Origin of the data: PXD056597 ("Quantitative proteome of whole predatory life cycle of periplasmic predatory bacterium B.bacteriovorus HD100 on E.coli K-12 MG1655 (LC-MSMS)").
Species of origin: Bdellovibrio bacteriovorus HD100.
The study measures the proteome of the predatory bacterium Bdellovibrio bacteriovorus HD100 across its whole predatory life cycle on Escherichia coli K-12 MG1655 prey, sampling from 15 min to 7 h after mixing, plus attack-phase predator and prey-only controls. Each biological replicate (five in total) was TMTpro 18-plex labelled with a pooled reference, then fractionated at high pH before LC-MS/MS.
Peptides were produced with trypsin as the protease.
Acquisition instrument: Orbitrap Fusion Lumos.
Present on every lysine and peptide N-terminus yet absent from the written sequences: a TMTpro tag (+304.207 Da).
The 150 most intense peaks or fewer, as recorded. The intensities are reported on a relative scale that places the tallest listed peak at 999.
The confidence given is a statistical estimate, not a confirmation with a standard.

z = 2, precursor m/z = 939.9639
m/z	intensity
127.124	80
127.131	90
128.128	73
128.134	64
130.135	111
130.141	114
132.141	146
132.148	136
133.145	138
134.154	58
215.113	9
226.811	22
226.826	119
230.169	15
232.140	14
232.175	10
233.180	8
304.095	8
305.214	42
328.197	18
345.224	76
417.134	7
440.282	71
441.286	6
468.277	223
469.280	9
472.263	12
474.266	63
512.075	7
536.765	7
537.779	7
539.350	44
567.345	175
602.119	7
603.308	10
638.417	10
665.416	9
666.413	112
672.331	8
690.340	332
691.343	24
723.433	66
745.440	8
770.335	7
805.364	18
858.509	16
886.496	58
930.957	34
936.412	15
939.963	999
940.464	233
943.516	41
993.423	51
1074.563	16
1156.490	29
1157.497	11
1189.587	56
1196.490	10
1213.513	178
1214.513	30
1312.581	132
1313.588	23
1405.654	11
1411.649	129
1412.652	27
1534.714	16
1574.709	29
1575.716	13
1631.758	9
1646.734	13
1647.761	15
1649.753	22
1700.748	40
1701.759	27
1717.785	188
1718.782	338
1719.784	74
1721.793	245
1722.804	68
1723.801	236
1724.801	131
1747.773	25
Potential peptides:
1. YVVGYGMDSEELGR, possible
2. YVVGYGMDSEEIGR, possible
These differ only by I and L, which have the same mass.
Measured neutral mass: 1877.913 Da
What each peak is, assuming the first:
y2 +GR	232.140
y3 +L	345.224
y4 +E	474.266
y5 +E	603.308
y6 +S	690.340
y7 +D	805.364
y8 +M	936.412
y9 +G	993.423
y10 +Y	1156.490
y11 +G	1213.513
y12 +V	1312.581
y13 +V	1411.649
b1 +Y	468.277
b2 +V	567.345
b3 +V	666.413
b4 +G	723.433
b5 +Y	886.496
b6 +G	943.516
b7 +M	1074.563
b8 +D	1189.587
b10 +SE	1405.654
b11 +E	1534.714
y2-NH3	215.113
y3-NH3	328.197
y6-H2O	672.331
y11-NH3	1196.490
a1	440.282
a2	539.350
a3	638.417
precursor-H2O++	930.957
precursor++	939.963
int GMD	304.095
cleaved tag	305.214
reporter	127.124
reporter	127.131
reporter	128.128
reporter	128.134
reporter	130.135
reporter	130.141
reporter	132.141
reporter	132.148
reporter	133.145
reporter	134.154
a1 13C	441.286
b1 13C	469.280
y6 13C	691.343
precursor++ 13C	940.464
y10 13C	1157.497
y11 13C	1214.513
y12 13C	1313.588
y13 13C	1412.652